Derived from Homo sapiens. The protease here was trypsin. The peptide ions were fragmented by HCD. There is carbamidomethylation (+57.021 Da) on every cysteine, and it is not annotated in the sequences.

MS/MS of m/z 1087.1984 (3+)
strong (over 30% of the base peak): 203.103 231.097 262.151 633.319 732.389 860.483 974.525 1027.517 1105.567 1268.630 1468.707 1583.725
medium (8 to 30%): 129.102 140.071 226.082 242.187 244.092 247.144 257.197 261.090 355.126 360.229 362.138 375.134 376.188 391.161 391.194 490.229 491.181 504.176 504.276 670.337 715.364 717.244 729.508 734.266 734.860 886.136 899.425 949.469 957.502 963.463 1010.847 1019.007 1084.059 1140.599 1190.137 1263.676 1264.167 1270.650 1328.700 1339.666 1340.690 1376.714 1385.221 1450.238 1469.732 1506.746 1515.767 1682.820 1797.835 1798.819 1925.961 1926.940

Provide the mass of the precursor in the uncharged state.
It comes to 3258.573 Da, via (m/z − 1.00728) × 3.

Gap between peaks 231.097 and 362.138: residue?
The difference is 131.041, which corresponds to methionine (M), residue mass 131.040.

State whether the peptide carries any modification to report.
No modifications to list.

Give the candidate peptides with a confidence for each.
TEMENEFVLIKKDVDEAYMNKVELESR, probability 0.99

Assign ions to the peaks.
ion	m/z
y2	262.151
y3	391.194
y4	504.276
y5	633.319
y6	732.389
y7	860.483
y8	974.525
y9	1105.567
y10	1268.630
y11	1339.666
y11++	670.337
y12	1468.707
y12++	734.860
y13	1583.725
y14	1682.820
y15	1797.835
y15++	899.425
y16++	963.463
y17++	1027.517
y18++	1084.059
y19++	1140.599
y20++	1190.137
y21++	1263.676
y23++	1385.221
b2	231.097
b3	362.138
b4	491.181
b6	734.266
y6-NH3	715.364
y8-NH3	957.502
y17-NH3++	1019.007
y25-NH3++	1506.746
b6-NH3	717.244
a2	203.103
int(EN-H2O)	226.082
int(IK)	242.187
int(EN)	244.092
int(FV)	247.144
int(KK)	257.197
int(EM)	261.090
int(FVL)	360.229
int(MEN)	375.134
int(EFV)	376.188
int(NEF)	391.161
int(NEFV)	490.229
int(EMEN)	504.176
y21++ 13C	1264.167

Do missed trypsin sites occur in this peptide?
Yes, 3; the enzyme did not cut after K11, K12 and K21.

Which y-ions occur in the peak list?
y2, y3, y4, y5, y6, y7, y8, y9, y10, y11, y12, y13, y14, y15, y16, y17, y18, y19, y20, y21 and y23.